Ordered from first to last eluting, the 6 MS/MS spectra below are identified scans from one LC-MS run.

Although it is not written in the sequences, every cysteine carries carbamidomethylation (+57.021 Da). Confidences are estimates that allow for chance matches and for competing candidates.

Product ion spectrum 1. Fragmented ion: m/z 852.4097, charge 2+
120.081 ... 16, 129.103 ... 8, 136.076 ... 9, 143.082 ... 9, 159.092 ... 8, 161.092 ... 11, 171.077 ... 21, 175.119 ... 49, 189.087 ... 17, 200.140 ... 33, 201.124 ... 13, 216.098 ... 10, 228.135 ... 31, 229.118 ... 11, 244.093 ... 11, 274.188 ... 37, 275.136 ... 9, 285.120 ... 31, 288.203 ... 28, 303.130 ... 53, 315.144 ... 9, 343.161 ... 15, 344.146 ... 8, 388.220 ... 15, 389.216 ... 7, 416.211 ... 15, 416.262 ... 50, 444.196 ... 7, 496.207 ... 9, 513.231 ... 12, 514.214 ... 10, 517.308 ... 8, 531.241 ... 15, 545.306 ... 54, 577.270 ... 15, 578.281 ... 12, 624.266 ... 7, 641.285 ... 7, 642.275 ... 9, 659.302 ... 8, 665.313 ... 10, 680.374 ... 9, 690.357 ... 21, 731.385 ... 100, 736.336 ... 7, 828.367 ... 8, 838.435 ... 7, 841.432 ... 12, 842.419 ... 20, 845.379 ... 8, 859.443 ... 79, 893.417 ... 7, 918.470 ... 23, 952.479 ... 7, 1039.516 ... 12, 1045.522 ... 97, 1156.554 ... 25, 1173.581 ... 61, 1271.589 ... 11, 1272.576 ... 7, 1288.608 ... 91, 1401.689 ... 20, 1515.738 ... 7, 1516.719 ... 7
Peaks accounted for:
| m/z | ion |
|---|---|
| 175.119 | y1 |
| 288.203 | y2 |
| 416.262 | y3 |
| 545.306 | y4 |
| 731.385 | y5 |
| 859.443 | y6 |
| 1045.522 | y7 |
| 1173.581 | y8 |
| 1288.608 | y9 |
| 1401.689 | y10 |
| 1515.738 | y11 |
| 189.087 | b2 |
| 303.130 | b3 |
| 416.211 | b4 |
| 531.241 | b5 |
| 659.302 | b6 |
| 845.379 | b7 |
| 841.432 | y6-H2O |
| 842.419 | y6-NH3 |
| 1156.554 | y8-NH3 |
| 1271.589 | y9-NH3 |
| 171.077 | b2-H2O |
| 285.120 | b3-H2O |
| 513.231 | b5-H2O |
| 514.214 | b5-NH3 |
| 641.285 | b6-H2O |
| 642.275 | b6-NH3 |
| 161.092 | a2 |
| 275.136 | a3 |
| 388.220 | a4 |
| 200.140 | int. NL-CO |
| 201.124 | int. LD-CO |
| 216.098 | int. TN |
| 228.135 | int. NL |
| 229.118 | int. LD |
| 244.093 | int. DQ |
| 315.144 | int. QW |
| 343.161 | int. NLD |
| 159.092 | imm(W) |
Proposed peptides: {"STNLDQWQWEQLR": "firm, 99%"}
Modified residues: none
Theoretical neutral mass: 1702.8063 Da
Bond coverage: 11 of 12
Neutral mass: 1702.805 Da

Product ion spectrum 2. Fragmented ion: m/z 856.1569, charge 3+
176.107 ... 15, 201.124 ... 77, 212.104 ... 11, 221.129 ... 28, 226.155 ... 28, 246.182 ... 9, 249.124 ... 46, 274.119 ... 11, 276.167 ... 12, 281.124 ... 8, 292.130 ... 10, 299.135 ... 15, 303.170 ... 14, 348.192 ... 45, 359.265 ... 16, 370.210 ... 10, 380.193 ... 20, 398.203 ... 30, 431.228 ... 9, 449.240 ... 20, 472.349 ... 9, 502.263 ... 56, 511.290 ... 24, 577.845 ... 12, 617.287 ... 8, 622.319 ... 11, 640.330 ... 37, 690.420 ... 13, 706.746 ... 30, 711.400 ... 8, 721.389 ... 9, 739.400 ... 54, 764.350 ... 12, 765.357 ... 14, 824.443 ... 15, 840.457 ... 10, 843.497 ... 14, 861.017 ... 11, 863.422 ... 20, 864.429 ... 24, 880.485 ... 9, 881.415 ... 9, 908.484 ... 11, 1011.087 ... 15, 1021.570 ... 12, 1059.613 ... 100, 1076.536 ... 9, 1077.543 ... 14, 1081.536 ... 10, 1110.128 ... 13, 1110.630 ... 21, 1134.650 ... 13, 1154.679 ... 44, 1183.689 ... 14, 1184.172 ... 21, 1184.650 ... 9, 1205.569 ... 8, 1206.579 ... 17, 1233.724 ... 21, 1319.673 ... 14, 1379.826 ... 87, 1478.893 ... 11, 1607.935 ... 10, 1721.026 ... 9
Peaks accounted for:
| m/z | ion |
|---|---|
| 246.182 | y2 |
| 359.265 | y3 |
| 472.349 | y4 |
| 843.497 | y8 |
| 1154.679 | y11 |
| 577.845 | y11++ |
| 1379.826 | y13 |
| 690.420 | y13++ |
| 1478.893 | y14 |
| 1607.935 | y15 |
| 1721.026 | y16 |
| 861.017 | y16++ |
| 1011.087 | y20++ |
| 1059.613 | y21++ |
| 1110.128 | y22++ |
| 201.124 | b2 |
| 348.192 | b3 |
| 449.240 | b4 |
| 431.228 | b4-H2O |
| 212.104 | int. PGG |
| 221.129 | int. FT-CO |
| 226.155 | int. PK |
| 249.124 | int. FT |
| 299.135 | int. PGGS |
| 398.203 | int. PGGSV |
| 511.290 | int. PGGSVI |
| 1110.630 | y22++ M+1 |
Proposed peptides: {"SIFTPGGSVIEVPKPTIGANEILVK": "firm, 99%"}
Modified residues: none
Theoretical neutral mass: 2565.4418 Da
Bond coverage: 13 of 24
Neutral mass: 2565.449 Da

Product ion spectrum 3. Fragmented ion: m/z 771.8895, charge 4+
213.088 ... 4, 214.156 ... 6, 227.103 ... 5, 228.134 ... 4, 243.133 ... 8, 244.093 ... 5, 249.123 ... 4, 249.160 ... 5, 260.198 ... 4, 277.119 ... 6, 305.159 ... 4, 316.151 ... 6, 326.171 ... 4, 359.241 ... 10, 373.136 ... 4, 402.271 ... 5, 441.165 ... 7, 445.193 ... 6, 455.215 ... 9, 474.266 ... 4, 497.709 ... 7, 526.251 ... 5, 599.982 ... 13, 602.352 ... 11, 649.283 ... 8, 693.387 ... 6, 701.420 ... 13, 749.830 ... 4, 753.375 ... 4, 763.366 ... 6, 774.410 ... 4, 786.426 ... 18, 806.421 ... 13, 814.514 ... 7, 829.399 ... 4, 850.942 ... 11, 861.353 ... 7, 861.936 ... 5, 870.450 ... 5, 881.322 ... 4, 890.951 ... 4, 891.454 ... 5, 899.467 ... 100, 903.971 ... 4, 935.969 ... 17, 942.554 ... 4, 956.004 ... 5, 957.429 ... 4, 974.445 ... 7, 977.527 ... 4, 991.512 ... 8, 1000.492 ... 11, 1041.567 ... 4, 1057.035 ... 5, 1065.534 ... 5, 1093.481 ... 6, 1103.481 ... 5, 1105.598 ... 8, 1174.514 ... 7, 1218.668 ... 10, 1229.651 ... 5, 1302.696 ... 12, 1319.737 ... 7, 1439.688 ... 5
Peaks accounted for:
| m/z | ion |
|---|---|
| 359.241 | y3 |
| 474.266 | y4 |
| 1229.651 | y11 |
| 693.387 | y12++ |
| 786.426 | y14++ |
| 850.942 | y15++ |
| 899.467 | y16++ |
| 599.982 | y16+++ |
| 956.004 | y17++ |
| 991.512 | y18++ |
| 649.283 | b5 |
| 861.353 | b7 |
| 974.445 | b8 |
| 1103.481 | b9 |
| 1174.514 | b10 |
| 890.951 | y16-NH3++ |
| 957.429 | b8-NH3 |
| 249.160 | a2 |
| 213.088 | int. PD |
| 227.103 | int. EP |
| 228.134 | int. LN |
| 243.133 | int. LE |
| 244.093 | int. NE |
| 326.171 | int. PDL |
| 373.136 | int. NEE |
| 455.215 | int. EPDL |
| 526.251 | int. PDLEA |
| 891.454 | y16-NH3++ M+1 |
Proposed peptides: {"YLNEEPDLEALPEADRPAFQAQLDALR": "good, 90%"}
Modified residues: none
Theoretical neutral mass: 3083.5200 Da
Bond coverage: 12 of 26
Neutral mass: 3083.529 Da

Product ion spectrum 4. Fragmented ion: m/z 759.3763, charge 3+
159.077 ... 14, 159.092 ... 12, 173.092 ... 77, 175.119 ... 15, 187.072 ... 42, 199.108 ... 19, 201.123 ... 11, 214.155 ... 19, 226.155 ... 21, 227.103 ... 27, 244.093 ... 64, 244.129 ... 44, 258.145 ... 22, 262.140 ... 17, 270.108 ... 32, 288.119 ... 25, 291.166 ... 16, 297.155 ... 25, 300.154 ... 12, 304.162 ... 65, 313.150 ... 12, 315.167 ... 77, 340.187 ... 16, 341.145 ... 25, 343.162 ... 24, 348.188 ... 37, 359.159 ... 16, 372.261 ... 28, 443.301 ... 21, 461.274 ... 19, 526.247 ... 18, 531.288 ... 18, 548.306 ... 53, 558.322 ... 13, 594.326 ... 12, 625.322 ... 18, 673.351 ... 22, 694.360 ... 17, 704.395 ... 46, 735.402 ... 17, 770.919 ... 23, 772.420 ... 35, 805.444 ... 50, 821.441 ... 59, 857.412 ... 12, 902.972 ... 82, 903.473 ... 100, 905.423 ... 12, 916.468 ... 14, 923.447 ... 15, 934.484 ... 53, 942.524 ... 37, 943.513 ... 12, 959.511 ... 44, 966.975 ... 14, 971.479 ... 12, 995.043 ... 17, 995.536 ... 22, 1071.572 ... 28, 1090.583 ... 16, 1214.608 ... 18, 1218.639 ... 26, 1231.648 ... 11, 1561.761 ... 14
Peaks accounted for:
| m/z | ion |
|---|---|
| 372.261 | y3 |
| 443.301 | y4 |
| 558.322 | y5 |
| 673.351 | y6 |
| 772.420 | y7 |
| 942.524 | y9 |
| 1071.572 | y10 |
| 1218.639 | y11 |
| 1561.761 | y14 |
| 173.092 | b2 |
| 244.129 | b3 |
| 315.167 | b4 |
| 297.155 | b4-H2O |
| 244.093 | int. AGD |
| 300.154 | int. EGI |
Proposed peptides: {"TAAAGDDIDDLFEGIVDDAPKK": "good, 90%"}
Modified residues: none
Theoretical neutral mass: 2275.0856 Da
Bond coverage: 12 of 21
Neutral mass: 2275.107 Da

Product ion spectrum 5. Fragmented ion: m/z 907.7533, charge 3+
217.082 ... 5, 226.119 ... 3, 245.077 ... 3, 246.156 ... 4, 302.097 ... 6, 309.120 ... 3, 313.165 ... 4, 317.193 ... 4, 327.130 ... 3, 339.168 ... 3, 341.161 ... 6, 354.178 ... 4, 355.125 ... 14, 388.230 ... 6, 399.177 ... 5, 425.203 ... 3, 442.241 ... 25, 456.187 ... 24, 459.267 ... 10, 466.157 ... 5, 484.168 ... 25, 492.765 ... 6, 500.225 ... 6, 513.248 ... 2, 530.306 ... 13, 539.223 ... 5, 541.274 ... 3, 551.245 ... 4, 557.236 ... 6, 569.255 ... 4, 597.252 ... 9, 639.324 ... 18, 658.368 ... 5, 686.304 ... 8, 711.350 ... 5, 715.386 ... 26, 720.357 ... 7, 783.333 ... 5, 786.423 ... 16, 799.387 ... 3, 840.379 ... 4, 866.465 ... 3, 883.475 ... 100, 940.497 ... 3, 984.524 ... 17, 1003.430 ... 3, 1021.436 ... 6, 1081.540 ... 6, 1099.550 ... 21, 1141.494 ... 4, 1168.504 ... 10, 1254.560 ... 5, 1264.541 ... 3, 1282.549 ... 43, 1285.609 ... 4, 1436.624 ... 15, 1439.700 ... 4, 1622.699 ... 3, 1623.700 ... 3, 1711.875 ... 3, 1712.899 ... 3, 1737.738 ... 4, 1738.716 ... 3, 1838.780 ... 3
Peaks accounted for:
| m/z | ion |
|---|---|
| 246.156 | y2 |
| 317.193 | y3 |
| 388.230 | y4 |
| 459.267 | y5 |
| 530.306 | y6 |
| 658.368 | y7 |
| 715.386 | y8 |
| 786.423 | y9 |
| 883.475 | y10 |
| 442.241 | y10++ |
| 984.524 | y11 |
| 492.765 | y11++ |
| 1099.550 | y12 |
| 1439.700 | y15 |
| 720.357 | y15++ |
| 355.125 | b4 |
| 484.168 | b5 |
| 597.252 | b6 |
| 783.333 | b7 |
| 1021.436 | b9 |
| 1168.504 | b10 |
| 1282.549 | b11 |
| 1436.624 | b13 |
| 1622.699 | b14 |
| 1737.738 | b15 |
| 1838.780 | b16 |
| 1081.540 | y12-H2O |
| 541.274 | y12-H2O++ |
| 711.350 | y15-H2O++ |
| 466.157 | b5-H2O |
| 1003.430 | b9-H2O |
| 1264.541 | b11-H2O |
| 327.130 | a4 |
| 569.255 | a6 |
| 1254.560 | a11 |
| 217.082 | int. DT |
| 226.119 | int. PAG |
| 245.077 | int. DE |
| 302.097 | int. GDE |
| 341.161 | int. PGW |
| 354.178 | int. PAGQ |
| 399.177 | int. HFN |
| 456.187 | int. PGWD |
| 500.225 | int. THFN |
| 557.236 | int. PGWDT |
| 1623.700 | b14 M+1 |
Proposed peptides: {"(-17.03)-QAGDEIWTHFNPGWDTPAGQAAAAAR": "firm, 99%"}
Modified residues: cyclisation to pyroglutamate on the N-terminus
Theoretical neutral mass: 2720.2368 Da
Bond coverage: 19 of 25
Neutral mass: 2720.238 Da

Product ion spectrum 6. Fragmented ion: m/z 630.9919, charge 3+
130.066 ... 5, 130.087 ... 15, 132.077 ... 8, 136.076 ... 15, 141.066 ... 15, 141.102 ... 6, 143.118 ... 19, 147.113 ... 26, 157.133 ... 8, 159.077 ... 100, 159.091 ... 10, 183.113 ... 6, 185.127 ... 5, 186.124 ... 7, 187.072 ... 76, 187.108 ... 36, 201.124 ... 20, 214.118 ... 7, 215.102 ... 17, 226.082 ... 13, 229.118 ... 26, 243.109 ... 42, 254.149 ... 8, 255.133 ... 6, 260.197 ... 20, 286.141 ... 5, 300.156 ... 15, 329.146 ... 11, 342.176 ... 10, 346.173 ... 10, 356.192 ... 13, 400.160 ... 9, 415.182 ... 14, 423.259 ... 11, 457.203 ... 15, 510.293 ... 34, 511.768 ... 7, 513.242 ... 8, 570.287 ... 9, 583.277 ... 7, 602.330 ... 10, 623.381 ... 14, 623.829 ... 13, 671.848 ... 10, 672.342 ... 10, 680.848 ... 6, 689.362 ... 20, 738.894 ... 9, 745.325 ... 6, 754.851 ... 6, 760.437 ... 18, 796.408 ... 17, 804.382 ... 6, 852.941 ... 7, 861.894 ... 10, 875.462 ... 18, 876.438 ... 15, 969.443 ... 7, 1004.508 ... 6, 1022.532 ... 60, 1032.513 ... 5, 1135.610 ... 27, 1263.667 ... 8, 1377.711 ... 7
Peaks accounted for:
| m/z | ion |
|---|---|
| 147.113 | y1 |
| 260.197 | y2 |
| 423.259 | y3 |
| 510.293 | y4 |
| 623.381 | y5 |
| 760.437 | y6 |
| 875.462 | y7 |
| 1022.532 | y8 |
| 511.768 | y8++ |
| 1135.610 | y9 |
| 1263.667 | y10 |
| 1377.711 | y11 |
| 689.362 | y11++ |
| 738.894 | y12++ |
| 796.408 | y13++ |
| 852.941 | y14++ |
| 187.072 | b2 |
| 300.156 | b3 |
| 415.182 | b4 |
| 130.087 | y1-NH3 |
| 1004.508 | y8-H2O |
| 623.829 | y10-NH3++ |
| 680.848 | y11-NH3++ |
| 159.077 | a2 |
| 157.133 | int. AL-CO |
| 183.113 | int. IS-H2O |
| 185.127 | int. AL |
| 186.124 | int. VN-CO |
| 187.108 | int. DV-CO |
| 201.124 | int. IS |
| 214.118 | int. VN |
| 215.102 | int. DV |
| 229.118 | int. LD |
| 243.109 | int. NQ |
| 329.146 | int. DVN |
| 342.176 | int. VNQ |
| 356.192 | int. NQI |
| 400.160 | int. FDH |
| 457.203 | int. DVNQ |
| 513.242 | int. IFDH |
| 136.076 | imm(Y) |
Proposed peptides: {"DALDVNQIFDHISYLK": "firm, 99%"}
Modified residues: none
Theoretical neutral mass: 1889.9523 Da
Bond coverage: 14 of 15
Neutral mass: 1889.954 Da

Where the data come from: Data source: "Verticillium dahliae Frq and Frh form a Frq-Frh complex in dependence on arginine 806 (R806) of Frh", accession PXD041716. The sample was sourced from Verticillium dahliae JR2. Experimental condition: strain: JR2; material: mycelium; medium: simulated xylem medium (liquid); time: 2 days. Digest: trypsin. Which instrument and fragmentation? Q Exactive HF and HCD.